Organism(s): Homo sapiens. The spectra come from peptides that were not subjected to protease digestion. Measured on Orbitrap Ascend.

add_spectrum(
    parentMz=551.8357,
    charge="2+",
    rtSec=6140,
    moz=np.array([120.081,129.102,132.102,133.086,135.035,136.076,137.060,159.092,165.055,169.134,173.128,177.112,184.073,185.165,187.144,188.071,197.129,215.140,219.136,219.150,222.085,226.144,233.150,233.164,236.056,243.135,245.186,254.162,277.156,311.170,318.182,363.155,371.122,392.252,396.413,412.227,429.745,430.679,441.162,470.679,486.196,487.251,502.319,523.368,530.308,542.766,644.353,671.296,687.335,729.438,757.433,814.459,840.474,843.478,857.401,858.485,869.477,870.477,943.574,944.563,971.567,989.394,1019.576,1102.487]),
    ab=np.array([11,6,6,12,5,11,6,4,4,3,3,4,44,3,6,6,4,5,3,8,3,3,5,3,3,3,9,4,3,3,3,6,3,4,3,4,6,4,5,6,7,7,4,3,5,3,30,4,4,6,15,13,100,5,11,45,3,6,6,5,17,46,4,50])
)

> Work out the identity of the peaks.
ion	m/z
y1	132.102
y2	245.186
b2	254.162
b4	530.308
b5	644.353
b6	757.433
b7	858.485
b7++	429.745
b8	971.567
b7-H2O	840.474
a6	729.438
a8	943.574
immonium Y	136.076

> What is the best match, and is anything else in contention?
* RPYINITIL	very strong

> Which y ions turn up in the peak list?
y1 and y2.